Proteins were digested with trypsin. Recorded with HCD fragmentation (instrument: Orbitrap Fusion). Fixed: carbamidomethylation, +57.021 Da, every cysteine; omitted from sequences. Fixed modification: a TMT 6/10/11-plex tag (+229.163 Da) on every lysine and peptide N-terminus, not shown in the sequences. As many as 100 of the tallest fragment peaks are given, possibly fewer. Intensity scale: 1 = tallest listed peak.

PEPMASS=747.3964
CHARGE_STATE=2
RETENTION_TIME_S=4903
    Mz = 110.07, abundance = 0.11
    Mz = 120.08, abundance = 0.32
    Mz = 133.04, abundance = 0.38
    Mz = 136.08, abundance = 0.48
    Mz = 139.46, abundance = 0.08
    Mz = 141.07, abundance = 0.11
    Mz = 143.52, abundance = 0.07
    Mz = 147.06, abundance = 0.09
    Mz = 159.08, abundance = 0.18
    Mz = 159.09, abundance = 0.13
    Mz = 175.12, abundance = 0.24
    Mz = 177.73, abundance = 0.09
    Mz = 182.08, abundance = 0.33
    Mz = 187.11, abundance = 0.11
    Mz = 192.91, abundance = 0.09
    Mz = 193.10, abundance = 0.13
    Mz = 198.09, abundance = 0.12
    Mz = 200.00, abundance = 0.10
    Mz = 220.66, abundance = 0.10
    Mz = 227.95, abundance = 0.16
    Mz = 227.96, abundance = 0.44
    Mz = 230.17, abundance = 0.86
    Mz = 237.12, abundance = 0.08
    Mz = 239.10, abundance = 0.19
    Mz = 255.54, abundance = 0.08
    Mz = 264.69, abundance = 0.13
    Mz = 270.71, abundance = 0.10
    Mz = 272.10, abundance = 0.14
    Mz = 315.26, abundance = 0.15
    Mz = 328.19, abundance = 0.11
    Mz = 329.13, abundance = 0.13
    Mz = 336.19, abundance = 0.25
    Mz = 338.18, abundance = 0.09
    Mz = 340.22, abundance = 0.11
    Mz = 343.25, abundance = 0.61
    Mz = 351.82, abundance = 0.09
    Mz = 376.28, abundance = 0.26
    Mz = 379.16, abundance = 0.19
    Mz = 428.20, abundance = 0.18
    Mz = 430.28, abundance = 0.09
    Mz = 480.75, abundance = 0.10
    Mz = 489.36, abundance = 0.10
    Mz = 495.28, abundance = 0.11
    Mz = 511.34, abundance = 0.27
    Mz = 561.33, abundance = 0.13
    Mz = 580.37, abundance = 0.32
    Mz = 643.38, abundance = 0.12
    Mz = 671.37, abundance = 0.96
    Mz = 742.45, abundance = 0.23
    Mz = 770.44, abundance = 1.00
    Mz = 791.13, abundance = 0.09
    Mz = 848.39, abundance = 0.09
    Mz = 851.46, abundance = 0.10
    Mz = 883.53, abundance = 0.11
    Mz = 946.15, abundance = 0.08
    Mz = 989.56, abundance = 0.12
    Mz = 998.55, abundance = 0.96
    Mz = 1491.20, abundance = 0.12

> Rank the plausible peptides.
LPACVIDVGTGY
Assignment confidence: very strong, 99%
Other possibilities: nothing close

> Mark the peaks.
133.04 = imm C(cam), 136.08 = imm Y, 141.07 = int. GT-H2O, 159.08 = int. GT, 182.08 = y1, 230.17 = whole tag, 239.10 = y2, 315.26 = a1, 328.19 = int. VID, 329.13 = int. PAC, 343.25 = b1, 379.16 = y4-H2O, 428.20 = int. PACV, 511.34 = b3, 643.38 = a4, 671.37 = b4, 742.45 = a5, 770.44 = b5, 883.53 = b6, 998.55 = b7

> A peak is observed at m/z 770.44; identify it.
m/z 770.44 is due to b5, that is, the first 5 residues (LPACV), charge 1+.

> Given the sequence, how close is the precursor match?
theoretical_mz=747.3972; error=-1.1 ppm.